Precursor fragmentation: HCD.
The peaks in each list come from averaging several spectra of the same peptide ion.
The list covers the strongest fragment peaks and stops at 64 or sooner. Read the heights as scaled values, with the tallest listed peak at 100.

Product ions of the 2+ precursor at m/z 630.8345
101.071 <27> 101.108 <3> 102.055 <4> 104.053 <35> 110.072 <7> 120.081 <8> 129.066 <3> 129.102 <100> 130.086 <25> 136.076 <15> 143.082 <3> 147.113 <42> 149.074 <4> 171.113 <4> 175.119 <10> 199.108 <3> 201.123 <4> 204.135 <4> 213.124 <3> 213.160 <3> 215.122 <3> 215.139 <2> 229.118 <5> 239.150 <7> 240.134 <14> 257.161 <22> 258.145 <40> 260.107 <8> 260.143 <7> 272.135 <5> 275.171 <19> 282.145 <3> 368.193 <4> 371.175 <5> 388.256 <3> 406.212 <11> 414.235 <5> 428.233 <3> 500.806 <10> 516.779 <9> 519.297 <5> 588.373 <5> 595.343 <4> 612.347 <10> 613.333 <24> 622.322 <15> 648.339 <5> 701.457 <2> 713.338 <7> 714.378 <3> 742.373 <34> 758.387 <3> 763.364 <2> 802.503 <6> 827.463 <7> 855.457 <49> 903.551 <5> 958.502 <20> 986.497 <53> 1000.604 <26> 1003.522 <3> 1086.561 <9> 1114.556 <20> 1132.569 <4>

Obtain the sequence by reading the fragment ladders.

At charge 2+, a precursor m/z of 630.8345 gives a neutral mass of 1259.654 Da.

y ions read from the C-terminal end; the starting point is water plus a proton (19.018):
y1 147.113: +128.095 = K
y2 275.171: +128.058 = Q
y3 406.212: +131.041 = M
y4 519.297: +113.085 = L/I
y5 648.339: +129.042 = E
y6 763.364: +115.025 = D
Difference between MH+ and the last y ion: 497.30 = an unread stretch

Start at 1.007 (a proton) and follow the b series from the N-terminus:
b2 229.118: +228.111 = possibly D + L/I, or E + V, or M + P (order not shown)
b(n) 613.333: +384.215 = an unread stretch
b(n) 742.373: +129.040 = E
b(n) 855.457: +113.084 = L/I
b(n) 986.497: +131.040 = M
b(n) 1114.556: +128.059 = Q
MH+ minus water minus the last b ion: 128.10 = K

The complement of y 763.364 lies 269.19 from b 229.118: possibly L/I + R (order not shown)

Sequence with mass gaps: <gap 228.111><gap 269.19>DELMQK. Read L as L or I.

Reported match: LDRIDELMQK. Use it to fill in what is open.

The gap of 228.111 is LD, calculated 228.111.
The gap of 269.19 is RI, calculated 269.185.
The whole peptide comes to 1259.654 Da, against 1259.654 measured.

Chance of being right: 99%
Annotation:
* 129.102 = y1-H2O
* 986.497 = b8
* 855.457 = b7
* 147.113 = y1
* 258.145 = y2-NH3
* 104.053 = M immonium
* 742.373 = b6
* 101.071 = Q immonium
* 130.086 = y1-NH3
* 613.333 = b5
* 257.161 = y2-H2O
* 958.502 = a8
* 1114.556 = b9
* 275.171 = y2
* 622.322 = prec-NH3++
* 406.212 = y3
* 516.779 = y8++
* 1086.561 = a9
* 260.107 = internal-MQ
* 827.463 = a7
* 648.339 = y5
* 519.297 = y4
* 272.135 = internal-DR
* 229.118 = b2
* 102.055 = E immonium
* 368.193 = b3-NH3
* 201.123 = a2
* 714.378 = a6
* 101.108 = K immonium
* 428.233 = b7++
* 763.364 = y6